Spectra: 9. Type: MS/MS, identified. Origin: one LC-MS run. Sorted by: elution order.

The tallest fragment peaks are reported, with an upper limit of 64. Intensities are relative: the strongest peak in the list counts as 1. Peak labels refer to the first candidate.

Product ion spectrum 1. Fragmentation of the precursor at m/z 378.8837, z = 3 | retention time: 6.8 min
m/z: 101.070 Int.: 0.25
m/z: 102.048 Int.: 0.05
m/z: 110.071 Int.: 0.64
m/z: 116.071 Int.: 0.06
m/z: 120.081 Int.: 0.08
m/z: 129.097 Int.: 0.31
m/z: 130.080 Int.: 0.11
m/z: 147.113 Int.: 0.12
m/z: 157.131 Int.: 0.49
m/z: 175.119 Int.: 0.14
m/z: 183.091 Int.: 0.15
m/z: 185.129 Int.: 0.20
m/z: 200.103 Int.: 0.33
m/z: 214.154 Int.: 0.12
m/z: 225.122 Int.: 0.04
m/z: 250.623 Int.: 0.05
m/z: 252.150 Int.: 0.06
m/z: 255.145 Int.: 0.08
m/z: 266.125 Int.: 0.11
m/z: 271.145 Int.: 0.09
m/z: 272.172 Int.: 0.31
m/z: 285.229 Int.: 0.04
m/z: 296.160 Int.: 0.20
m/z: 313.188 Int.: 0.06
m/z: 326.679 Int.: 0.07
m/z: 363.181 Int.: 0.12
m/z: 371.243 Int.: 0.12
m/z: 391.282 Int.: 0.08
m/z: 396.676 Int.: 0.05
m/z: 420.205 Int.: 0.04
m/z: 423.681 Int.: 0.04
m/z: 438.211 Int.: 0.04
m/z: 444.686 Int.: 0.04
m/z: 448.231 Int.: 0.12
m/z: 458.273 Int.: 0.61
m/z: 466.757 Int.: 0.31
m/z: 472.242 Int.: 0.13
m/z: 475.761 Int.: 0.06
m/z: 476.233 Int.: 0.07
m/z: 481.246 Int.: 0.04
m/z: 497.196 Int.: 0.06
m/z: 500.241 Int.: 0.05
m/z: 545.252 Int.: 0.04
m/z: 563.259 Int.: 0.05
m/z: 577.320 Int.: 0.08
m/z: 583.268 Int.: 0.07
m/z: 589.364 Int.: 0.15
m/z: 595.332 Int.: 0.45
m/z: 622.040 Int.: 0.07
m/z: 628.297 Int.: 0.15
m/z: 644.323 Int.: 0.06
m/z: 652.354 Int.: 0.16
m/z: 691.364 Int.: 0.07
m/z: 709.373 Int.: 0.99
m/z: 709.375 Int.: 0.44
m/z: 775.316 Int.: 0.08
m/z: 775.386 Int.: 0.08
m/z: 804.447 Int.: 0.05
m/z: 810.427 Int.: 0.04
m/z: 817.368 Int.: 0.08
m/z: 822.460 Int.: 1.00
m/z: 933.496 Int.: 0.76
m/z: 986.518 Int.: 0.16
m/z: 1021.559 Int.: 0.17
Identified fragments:
175.119,y1
272.172,y2
371.243,y3
458.273,y4
595.332,y5
652.354,y6
326.679,y6++
709.375,y7
822.460,y8
475.761,y9++
1021.559,y10
185.129,b2
313.188,b3
255.145,y2-NH3
577.320,y5-H2O
691.364,y7-H2O
804.447,y8-H2O
933.496,y9-NH3
466.757,y9-H2O++
296.160,b3-NH3
200.103,AQ internal
101.070,imm(Q)
110.071,imm(H)
Assignment: LAQLGGHSVPR
ID confidence: almost certain, 99%
Formula: C49H83N17O14
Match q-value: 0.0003

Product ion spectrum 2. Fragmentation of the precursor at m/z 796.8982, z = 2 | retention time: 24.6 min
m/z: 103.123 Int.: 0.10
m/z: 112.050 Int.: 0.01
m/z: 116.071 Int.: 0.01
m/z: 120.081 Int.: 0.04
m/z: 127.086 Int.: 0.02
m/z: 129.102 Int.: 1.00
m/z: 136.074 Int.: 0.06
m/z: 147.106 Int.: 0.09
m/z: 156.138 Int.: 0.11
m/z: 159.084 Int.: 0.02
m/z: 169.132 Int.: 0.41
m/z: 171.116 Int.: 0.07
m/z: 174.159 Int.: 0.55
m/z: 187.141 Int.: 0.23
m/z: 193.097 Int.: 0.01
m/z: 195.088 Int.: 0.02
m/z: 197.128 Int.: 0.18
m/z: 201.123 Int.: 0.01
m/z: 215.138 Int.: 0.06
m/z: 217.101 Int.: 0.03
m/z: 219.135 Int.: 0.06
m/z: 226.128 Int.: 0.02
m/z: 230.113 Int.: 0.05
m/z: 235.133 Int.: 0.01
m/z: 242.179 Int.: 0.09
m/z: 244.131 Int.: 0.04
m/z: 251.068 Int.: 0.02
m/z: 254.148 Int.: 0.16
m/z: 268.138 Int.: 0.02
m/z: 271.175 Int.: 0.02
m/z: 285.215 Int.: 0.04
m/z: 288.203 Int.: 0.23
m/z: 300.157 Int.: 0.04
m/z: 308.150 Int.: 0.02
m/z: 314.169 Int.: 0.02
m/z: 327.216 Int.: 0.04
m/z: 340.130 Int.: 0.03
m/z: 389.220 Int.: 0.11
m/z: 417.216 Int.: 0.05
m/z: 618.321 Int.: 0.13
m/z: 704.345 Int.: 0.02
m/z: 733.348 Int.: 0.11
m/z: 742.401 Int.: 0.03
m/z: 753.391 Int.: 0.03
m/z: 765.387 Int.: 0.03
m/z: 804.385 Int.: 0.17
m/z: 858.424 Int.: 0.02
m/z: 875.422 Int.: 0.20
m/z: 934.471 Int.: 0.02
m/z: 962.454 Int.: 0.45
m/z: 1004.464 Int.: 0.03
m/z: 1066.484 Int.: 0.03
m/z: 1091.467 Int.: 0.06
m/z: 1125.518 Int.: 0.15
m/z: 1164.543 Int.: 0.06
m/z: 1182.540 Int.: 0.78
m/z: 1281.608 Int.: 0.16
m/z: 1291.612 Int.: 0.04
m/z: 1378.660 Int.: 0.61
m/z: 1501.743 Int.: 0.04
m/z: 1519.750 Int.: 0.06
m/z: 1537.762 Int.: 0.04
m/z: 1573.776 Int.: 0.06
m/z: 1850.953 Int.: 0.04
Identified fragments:
288.203,y2
618.321,y5
733.348,y6
804.385,y7
875.422,y8
962.454,y9
1125.518,y10
1182.540,y11
1281.608,y12
1378.660,y13
215.138,b2
271.175,y2-NH3
197.128,b2-H2O
187.141,a2
230.113,SAA internal
254.148,PVG internal
417.216,PVGY internal
136.074,imm(Y)
Assignment: TIPVGYSAADNTDLR
ID confidence: almost certain, 99%
Formula: C68H109N19O25
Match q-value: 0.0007

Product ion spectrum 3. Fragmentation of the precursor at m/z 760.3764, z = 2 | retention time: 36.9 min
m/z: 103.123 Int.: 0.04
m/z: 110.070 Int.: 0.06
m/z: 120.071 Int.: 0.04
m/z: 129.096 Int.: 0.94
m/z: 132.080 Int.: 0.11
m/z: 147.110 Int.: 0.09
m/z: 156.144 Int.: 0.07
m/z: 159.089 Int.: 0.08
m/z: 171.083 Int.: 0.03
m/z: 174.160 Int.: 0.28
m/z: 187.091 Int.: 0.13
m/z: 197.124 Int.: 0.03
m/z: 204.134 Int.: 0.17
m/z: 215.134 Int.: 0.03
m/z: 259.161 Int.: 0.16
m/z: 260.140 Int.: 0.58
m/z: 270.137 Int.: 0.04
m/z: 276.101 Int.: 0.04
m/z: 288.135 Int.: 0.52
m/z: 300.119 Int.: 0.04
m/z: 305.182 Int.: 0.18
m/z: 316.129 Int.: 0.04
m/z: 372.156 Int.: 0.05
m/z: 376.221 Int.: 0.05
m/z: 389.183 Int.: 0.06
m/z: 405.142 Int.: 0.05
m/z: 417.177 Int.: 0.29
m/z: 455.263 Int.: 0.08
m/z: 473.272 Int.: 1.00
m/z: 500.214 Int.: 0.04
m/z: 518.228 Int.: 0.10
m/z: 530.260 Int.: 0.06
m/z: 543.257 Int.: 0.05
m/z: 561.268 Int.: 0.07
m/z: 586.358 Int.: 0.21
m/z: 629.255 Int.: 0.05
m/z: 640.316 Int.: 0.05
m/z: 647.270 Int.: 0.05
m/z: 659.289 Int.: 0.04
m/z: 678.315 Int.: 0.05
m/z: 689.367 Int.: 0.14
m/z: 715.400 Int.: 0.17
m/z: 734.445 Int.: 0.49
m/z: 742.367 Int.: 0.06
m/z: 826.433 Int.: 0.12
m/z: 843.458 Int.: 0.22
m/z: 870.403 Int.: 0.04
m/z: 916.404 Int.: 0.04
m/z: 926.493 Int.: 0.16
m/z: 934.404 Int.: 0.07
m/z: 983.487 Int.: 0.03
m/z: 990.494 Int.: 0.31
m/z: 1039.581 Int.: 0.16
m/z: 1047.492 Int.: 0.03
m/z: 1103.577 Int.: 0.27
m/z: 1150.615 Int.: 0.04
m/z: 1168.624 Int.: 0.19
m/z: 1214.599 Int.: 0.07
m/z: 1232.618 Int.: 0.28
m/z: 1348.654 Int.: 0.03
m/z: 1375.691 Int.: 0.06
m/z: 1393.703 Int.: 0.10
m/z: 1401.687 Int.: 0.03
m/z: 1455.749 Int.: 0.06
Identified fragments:
147.110,y1
204.134,y2
305.182,y3
376.221,y4
473.272,y5
586.358,y6
715.400,y7
843.458,y8
990.494,y9
1103.577,y10
1232.618,y11
288.135,b2
417.177,b3
530.260,b4
934.404,b7
1047.492,b8
455.263,y5-H2O
826.433,y8-NH3
926.493,y9-CH4SO
1039.581,y10-CH4SO
1168.624,y11-CH4SO
1214.599,y11-H2O
659.289,b5-H2O
870.403,b7-CH4SO
983.487,b8-CH4SO
260.140,a2
389.183,a3
276.101,M(+15.99)Q internal
316.129,WE internal
405.142,M(+15.99)QE internal
518.228,ELM(+15.99)Q internal
Assignment: TWELM(+15.99)QELPATGK
ID confidence: almost certain, 99%
Formula: C67H106N16O22S
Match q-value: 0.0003

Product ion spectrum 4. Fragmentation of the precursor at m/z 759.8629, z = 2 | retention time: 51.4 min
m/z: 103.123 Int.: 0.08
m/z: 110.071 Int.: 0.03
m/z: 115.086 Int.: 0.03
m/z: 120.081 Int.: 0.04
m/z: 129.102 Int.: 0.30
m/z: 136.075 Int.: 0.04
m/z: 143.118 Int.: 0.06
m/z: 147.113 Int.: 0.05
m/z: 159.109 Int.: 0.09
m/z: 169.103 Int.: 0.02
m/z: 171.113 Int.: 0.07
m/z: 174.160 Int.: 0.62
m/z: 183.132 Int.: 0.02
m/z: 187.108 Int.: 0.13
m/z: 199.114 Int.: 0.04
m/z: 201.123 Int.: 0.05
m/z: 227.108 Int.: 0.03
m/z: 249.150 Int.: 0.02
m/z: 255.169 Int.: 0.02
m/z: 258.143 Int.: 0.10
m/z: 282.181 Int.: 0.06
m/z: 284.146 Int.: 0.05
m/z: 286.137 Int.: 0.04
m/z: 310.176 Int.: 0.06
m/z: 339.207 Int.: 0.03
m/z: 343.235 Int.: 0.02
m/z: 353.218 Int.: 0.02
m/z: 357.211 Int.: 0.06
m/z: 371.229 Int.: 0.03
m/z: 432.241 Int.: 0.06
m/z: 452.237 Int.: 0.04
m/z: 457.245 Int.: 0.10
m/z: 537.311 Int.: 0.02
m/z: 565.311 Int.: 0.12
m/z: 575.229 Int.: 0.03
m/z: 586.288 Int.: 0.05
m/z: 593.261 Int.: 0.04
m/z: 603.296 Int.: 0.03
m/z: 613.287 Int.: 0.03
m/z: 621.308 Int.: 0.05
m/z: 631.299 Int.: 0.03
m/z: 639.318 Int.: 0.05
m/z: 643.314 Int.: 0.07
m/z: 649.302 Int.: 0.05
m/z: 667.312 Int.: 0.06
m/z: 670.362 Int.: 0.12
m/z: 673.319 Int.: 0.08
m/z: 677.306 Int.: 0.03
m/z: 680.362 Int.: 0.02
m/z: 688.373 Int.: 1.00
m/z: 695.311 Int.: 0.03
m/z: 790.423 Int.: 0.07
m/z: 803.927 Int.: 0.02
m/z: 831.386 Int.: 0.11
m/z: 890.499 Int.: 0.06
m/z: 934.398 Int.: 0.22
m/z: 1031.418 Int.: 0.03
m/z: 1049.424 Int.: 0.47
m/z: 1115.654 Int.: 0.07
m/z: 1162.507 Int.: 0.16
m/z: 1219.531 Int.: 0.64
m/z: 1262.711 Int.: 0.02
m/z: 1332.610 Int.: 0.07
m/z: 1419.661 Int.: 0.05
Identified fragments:
147.113,y1
310.176,y2
457.245,y3
586.288,y4
673.319,y5
831.386,y7
934.398,y8
1049.424,y9
1162.507,y10
1219.531,y11
1332.610,y12
187.108,b2
357.211,b4
129.102,y1-H2O
1031.418,y9-H2O
282.181,b3-H2O
258.143,SIG internal
371.229,SIGL internal
120.081,imm(F)
136.075,imm(Y)
Assignment: VSIGLDCASSEFYK
ID confidence: almost certain, 99%
Formula: C67H103N15O23S
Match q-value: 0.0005

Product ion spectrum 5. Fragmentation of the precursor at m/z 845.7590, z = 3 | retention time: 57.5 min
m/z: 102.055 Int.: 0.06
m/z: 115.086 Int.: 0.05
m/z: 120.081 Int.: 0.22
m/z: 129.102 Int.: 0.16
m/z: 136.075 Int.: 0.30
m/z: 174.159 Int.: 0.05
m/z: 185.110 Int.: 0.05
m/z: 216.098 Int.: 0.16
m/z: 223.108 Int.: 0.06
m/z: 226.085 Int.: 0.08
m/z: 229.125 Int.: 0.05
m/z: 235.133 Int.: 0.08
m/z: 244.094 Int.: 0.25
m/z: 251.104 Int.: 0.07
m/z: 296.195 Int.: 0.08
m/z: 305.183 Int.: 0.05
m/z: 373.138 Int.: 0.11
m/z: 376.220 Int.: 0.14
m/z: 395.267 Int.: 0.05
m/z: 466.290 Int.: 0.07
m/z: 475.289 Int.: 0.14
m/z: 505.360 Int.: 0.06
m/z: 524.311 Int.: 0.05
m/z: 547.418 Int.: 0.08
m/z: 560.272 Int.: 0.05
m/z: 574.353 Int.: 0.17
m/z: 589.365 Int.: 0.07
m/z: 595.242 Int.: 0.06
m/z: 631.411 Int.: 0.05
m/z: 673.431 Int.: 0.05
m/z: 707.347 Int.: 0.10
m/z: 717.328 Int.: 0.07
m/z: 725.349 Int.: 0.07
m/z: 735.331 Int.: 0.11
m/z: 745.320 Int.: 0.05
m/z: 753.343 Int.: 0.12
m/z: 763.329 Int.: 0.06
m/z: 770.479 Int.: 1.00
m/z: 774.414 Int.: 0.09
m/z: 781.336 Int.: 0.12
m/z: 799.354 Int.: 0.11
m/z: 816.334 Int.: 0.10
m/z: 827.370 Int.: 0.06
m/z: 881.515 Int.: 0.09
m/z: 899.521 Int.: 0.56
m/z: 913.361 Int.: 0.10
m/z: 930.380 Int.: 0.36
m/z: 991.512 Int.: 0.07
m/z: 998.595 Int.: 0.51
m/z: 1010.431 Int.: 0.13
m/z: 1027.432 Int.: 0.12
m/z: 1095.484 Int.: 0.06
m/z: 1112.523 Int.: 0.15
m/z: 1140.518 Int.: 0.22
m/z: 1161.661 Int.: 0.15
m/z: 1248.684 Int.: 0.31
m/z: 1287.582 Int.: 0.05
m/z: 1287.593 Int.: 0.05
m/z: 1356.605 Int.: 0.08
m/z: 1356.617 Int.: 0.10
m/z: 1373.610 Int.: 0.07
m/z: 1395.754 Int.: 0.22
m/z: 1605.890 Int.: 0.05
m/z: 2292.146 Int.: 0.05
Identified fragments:
305.183,y3
376.220,y4
475.289,y5
574.353,y6
673.431,y7
770.479,y8
899.521,y9
998.595,y10
1161.661,y11
1248.684,y12
1395.754,y13
1605.890,y15
244.094,b2
373.138,b3
816.334,b7
930.380,b8
1027.432,b9
1140.518,b10
1287.582,b11
129.102,y1-H2O
881.515,y9-H2O
226.085,b2-H2O
913.361,b8-NH3
1356.605,b12-H2O
216.098,a2
1112.523,a10
223.108,SY-CO internal
251.104,SY internal
296.195,PVV internal
395.267,PVVV internal
102.055,imm(E)
120.081,imm(F)
136.075,imm(Y)
Assignment: NEEEDAKNPLFSYVEPVVVASAK
ID confidence: almost certain, 99%
Formula: C113H175N27O39
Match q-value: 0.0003

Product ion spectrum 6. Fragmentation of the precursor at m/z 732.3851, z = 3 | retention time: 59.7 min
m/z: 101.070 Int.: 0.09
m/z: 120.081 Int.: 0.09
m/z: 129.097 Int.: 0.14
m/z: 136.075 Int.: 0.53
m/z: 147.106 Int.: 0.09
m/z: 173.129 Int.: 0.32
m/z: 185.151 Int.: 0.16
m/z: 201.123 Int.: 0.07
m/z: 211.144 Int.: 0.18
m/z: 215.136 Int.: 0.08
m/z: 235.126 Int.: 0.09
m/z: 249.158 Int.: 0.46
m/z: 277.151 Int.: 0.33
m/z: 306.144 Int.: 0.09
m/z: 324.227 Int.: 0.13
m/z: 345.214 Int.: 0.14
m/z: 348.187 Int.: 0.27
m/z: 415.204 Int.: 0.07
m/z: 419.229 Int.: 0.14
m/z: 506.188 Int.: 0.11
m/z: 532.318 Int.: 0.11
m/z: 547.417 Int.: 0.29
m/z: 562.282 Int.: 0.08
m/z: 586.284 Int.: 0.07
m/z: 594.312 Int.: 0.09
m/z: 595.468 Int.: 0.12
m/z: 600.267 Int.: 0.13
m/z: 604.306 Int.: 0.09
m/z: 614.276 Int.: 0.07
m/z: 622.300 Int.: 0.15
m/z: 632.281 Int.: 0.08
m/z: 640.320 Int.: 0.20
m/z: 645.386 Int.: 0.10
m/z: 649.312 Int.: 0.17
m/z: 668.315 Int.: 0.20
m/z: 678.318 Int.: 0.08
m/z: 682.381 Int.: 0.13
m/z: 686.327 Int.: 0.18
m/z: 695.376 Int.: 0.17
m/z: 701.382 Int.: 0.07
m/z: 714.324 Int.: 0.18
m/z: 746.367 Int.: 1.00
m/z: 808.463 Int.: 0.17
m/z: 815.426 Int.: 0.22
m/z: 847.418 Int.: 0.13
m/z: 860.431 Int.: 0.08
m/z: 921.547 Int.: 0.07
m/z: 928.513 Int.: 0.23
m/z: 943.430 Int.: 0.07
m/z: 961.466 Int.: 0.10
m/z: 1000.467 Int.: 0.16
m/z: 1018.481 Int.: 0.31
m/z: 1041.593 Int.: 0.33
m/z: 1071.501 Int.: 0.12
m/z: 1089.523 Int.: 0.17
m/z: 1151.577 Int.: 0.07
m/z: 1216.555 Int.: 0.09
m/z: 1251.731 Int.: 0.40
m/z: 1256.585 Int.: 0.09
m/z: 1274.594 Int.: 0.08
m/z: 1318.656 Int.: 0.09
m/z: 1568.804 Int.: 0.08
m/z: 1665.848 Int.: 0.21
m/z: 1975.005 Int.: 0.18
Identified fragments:
562.282,y5
649.312,y6
746.367,y7
847.418,y8
961.466,y9
1018.481,y10
1089.523,y11
1274.594,y13
277.151,b2
348.187,b3
419.229,b4
695.376,b6
808.463,b7
921.547,b8
632.281,y6-NH3
415.204,y8-H2O++
1000.467,y10-H2O
1071.501,y11-H2O
1256.585,y13-H2O
249.158,a2
306.144,AAY internal
136.075,imm(Y)
Assignment: YLAAYLLLNAAGNTPSSDNVK
ID confidence: almost certain, 99%
Formula: C98H155N25O32
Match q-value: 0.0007

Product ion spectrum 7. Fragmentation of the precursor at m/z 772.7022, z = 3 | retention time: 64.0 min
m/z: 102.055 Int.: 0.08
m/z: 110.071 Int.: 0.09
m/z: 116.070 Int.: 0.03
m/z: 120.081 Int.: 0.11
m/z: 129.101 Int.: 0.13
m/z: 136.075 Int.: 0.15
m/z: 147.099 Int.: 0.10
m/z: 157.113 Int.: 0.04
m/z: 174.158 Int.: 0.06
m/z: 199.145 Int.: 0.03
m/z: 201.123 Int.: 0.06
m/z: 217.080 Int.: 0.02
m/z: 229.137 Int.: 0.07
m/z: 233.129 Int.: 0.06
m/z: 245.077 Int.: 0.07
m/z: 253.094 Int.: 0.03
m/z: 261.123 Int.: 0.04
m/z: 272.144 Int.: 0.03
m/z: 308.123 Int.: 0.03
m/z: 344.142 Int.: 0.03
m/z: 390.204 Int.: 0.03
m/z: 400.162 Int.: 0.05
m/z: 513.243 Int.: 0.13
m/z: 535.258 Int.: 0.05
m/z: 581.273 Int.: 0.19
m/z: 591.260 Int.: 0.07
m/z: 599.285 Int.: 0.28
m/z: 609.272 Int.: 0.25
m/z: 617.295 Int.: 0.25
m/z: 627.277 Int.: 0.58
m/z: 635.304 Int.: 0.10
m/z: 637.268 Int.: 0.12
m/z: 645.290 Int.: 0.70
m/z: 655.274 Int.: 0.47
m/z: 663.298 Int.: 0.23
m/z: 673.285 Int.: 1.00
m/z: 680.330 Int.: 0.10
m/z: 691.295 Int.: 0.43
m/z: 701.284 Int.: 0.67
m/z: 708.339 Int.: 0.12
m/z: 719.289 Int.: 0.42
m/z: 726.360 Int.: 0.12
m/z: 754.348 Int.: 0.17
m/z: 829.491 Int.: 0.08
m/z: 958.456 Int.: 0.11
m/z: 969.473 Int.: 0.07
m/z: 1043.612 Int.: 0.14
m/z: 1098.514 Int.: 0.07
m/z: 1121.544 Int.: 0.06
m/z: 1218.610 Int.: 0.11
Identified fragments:
535.258,y4
958.456,y7
1121.544,y8
1218.610,y9
253.094,b2
400.162,b3
513.243,b4
969.473,b8
1098.514,b9
129.101,y1-H2O
102.055,imm(E)
110.071,imm(H)
120.081,imm(F)
136.075,imm(Y)
Assignment: HDFIIVEDEPYYFLQMEK
ID confidence: highly likely, 90%
Formula: C109H154N22O32S
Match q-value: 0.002

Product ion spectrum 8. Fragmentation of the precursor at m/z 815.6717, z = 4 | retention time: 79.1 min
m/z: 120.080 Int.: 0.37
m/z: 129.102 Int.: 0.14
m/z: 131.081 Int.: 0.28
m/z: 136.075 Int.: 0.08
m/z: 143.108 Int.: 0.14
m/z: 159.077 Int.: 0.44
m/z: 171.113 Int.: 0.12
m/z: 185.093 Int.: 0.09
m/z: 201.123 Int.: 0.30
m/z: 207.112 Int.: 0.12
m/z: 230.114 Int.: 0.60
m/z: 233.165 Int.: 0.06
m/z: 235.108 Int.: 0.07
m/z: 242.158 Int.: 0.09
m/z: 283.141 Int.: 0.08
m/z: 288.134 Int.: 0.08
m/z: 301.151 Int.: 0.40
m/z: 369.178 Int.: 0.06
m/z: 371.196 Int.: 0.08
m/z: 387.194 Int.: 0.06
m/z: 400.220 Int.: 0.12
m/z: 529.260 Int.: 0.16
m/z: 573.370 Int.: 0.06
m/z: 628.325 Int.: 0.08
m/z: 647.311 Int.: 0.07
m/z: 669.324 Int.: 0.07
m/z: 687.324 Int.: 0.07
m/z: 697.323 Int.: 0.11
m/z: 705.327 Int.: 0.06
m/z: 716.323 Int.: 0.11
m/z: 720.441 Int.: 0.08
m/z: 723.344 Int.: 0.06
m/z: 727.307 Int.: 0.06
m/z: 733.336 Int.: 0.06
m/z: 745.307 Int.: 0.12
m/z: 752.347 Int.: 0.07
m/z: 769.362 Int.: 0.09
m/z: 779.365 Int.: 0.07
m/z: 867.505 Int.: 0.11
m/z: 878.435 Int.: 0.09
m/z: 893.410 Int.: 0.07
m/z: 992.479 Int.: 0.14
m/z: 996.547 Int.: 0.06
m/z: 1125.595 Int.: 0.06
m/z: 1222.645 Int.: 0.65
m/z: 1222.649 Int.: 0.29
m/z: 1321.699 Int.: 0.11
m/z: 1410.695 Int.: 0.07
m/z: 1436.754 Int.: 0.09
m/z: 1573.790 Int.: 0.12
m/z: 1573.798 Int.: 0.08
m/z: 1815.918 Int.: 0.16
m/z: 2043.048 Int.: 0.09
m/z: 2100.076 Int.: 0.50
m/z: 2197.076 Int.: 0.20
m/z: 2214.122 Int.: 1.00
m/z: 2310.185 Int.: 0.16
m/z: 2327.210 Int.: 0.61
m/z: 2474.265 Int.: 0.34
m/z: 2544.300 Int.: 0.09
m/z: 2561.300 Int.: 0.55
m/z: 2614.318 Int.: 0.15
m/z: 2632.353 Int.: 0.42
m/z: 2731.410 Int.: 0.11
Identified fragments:
573.370,y5
720.441,y6
867.505,y7
996.547,y8
1125.595,y9
1222.645,y10
1321.699,y11
1436.754,y12
1573.798,y13
1815.918,y15
2043.048,y17
2100.076,y18
2214.122,y19
2327.210,y20
2474.265,y21
2561.300,y22
2632.353,y23
2731.410,y24
159.077,b2
230.114,b3
301.151,b4
400.220,b5
529.260,b6
628.325,b7
129.102,y1-H2O
2197.076,y19-NH3
2310.185,y20-NH3
2544.300,y22-NH3
2614.318,y23-H2O
283.141,b4-H2O
131.081,a2
171.113,AV internal
207.112,SF-CO internal
235.108,SF internal
120.080,imm(F)
Assignment: SAAAVEVASFLNGNIIEHDVPEEFFANLKK
ID confidence: almost certain, 99%
Formula: C148H227N37O46
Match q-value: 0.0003

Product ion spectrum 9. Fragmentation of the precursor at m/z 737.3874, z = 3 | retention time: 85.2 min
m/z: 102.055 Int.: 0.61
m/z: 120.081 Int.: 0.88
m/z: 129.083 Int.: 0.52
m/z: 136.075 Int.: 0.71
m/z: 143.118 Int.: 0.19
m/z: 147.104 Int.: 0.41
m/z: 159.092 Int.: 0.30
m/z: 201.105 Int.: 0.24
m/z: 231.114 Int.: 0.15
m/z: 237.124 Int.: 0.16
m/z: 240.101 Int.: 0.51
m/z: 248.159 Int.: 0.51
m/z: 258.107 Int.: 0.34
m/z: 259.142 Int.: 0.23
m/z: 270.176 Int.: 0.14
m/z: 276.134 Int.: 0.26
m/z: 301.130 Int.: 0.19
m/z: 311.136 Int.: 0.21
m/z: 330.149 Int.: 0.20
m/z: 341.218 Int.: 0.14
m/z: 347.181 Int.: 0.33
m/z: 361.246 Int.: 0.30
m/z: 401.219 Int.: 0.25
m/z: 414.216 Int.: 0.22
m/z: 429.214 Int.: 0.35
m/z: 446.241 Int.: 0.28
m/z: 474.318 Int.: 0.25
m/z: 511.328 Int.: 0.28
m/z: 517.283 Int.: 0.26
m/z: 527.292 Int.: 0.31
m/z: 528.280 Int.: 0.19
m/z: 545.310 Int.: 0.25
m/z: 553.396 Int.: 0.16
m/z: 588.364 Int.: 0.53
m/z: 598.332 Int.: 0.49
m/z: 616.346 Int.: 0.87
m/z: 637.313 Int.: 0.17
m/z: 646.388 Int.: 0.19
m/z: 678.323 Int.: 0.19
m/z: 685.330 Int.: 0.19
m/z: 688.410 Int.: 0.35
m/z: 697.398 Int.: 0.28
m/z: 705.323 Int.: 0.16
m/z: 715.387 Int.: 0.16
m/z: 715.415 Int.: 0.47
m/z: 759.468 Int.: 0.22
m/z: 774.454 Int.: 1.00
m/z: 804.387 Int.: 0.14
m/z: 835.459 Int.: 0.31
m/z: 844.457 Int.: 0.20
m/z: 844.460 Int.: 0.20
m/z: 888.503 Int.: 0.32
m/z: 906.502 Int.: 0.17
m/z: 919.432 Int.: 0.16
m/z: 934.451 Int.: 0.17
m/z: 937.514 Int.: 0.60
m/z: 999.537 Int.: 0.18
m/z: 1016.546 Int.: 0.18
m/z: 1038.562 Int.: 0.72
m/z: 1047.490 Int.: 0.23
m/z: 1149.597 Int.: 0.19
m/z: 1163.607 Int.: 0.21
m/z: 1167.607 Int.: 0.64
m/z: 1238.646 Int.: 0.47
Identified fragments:
248.159,y2
361.246,y3
774.454,y6
937.514,y7
1038.562,y8
1167.607,y9
1238.646,y10
276.134,b2
446.241,b4
545.310,b5
616.346,b6
715.415,b7
844.457,b8
1149.597,y9-H2O
330.149,b3-NH3
429.214,b4-NH3
528.280,b5-NH3
598.332,b6-H2O
697.398,b7-H2O
240.101,EQ-H2O internal
258.107,EQ internal
301.130,WN internal
341.218,NLI internal
414.216,WNL internal
102.055,imm(E)
120.081,imm(F)
136.075,imm(Y)
159.092,imm(W)
Assignment: QFAVVAVEQAETYWNLITK
ID confidence: almost certain, 99%
Formula: C103H156N24O30
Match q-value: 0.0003

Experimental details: Proteins were proteolysed with trypsin.